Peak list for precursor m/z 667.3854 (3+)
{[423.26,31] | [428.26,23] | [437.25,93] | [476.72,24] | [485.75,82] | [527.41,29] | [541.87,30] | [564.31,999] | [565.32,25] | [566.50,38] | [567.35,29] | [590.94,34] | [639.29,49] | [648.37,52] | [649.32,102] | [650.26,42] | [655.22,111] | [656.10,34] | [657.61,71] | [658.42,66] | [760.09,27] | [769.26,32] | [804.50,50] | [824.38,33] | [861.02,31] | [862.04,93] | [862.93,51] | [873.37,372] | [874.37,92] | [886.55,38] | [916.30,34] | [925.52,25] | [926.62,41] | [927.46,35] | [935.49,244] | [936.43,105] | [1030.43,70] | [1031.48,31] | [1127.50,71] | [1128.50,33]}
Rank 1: VEGR(+6)PGASLPPLDLQALEK(+4) [secure]
Modifications: a heavy SILAC label on R4 and a SILAC label on K19
Elemental formula: C82[13C]6H144[2H]4N24O28
Mass error: -0.2 ppm
Share of listed intensity explained: 63%
Bonds covered: 8 of 18
Protein: Pyruvate carboxylase, mitochondrial (PC, P11498)
Precursor neutral mass: 1999.134 Da
What each peak is:
b9 2+: 437.25
b10 2+: 485.75
y10 2+: 564.31
b12 2+: 590.94
b13 2+: 648.37
b7-H2O or y12-H2O 2+: 655.22
b16 2+: 804.50
b17 2+: 861.02
b9: 873.37
b9 iso1: 874.37
y17 2+: 886.55
b18 2+: 925.52
y9: 1030.43
y9 iso1: 1031.48
y10: 1127.50
y10 iso1: 1128.50

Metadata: Taxon: Homo sapiens. The study searches for cellular proteins that bind the interferon-induced antiviral protein MX2 in human 293T cells. Tagged MX2, MX1, the MX2 R11-13A mutant, GFP or GFP fused to the MX2 amino-terminal domain, or empty vector were over-expressed in cells labelled by 3-plex SILAC, affinity purified, pooled and compared by binding protein ratios. The sample: strain: 293T; material: cell lysate; extract: streptavidin affinity purification. The digest was prepared with trypsin. Note that the instrument was LTQ Orbitrap Velos. Fragment tolerance: 0.5 m/z.